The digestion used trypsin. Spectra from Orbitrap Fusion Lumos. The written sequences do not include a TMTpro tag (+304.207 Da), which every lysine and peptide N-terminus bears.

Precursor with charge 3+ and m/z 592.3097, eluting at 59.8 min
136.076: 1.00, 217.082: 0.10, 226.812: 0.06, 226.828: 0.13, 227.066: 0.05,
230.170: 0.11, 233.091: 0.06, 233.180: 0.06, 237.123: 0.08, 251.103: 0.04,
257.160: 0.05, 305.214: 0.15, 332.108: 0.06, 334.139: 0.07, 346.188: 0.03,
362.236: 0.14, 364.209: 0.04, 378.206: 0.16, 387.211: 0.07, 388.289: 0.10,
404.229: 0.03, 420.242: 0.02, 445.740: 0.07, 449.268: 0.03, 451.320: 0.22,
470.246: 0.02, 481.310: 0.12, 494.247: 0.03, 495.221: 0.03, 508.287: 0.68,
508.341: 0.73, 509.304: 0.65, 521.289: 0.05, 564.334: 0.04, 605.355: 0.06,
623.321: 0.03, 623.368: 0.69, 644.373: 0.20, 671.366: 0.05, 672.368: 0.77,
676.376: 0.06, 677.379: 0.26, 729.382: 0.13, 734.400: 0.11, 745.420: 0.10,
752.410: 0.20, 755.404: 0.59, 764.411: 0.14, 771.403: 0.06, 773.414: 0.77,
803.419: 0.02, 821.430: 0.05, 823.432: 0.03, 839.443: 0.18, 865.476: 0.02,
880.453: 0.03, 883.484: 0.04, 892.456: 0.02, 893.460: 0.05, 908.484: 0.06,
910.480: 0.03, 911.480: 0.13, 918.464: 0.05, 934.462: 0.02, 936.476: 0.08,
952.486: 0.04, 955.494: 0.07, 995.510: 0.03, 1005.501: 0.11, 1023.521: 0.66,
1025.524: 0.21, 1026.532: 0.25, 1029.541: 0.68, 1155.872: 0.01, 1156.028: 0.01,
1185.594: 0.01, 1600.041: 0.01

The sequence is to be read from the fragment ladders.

For the precursor at m/z 592.3097 in charge state 3+, the neutral mass is 1773.907 Da.

The y ladder begins at 19.018 (water plus a proton) and is read from the C-terminus:
y1 451.320: +432.302 = K(+304.21)
y2 508.341: +57.021 = G
y3 623.368: +115.027 = D
y4 752.410: +129.042 = E
y5 839.443: +87.033 = S
Gap from the last y ion to MH+: 935.47 = residues not identified by this step

Stepping through the b ions from the N-terminus, beginning from a proton (1.007):
b1 362.236: +361.229 = G with the terminal +304.21
b2 509.304: +147.068 = F
b3 672.368: +163.064 = Y
b4 773.414: +101.046 = T
b5 936.476: +163.062 = Y

The assignment is GFYTYSEDGK, and calculation gives its mass as 1773.907 Da.

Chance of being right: 0.99
Annotation:
136.076	imm. Y
217.082	int(SE)
233.091	int(YS-H2O)
251.103	int(YS)
305.214	tag ion
332.108	int(SED)
362.236	b1
451.320	y1
481.310	a2
508.341	y2
509.304	b2
605.355	y3-H2O
623.368	y3
644.373	a3
672.368	b3
734.400	y4-H2O
745.420	a4
752.410	y4
755.404	b4-H2O
773.414	b4
821.430	y5-H2O
839.443	y5
908.484	a5
918.464	b5-H2O
936.476	b5
1005.501	b6-H2O
Further peaks fit a co-eluting peptide: GSLDSFVR, 2+, precursor 592.83. Ions: b2 449.268, y4 508.287, b4 677.379, b5 764.411, y7 823.432, b6 911.480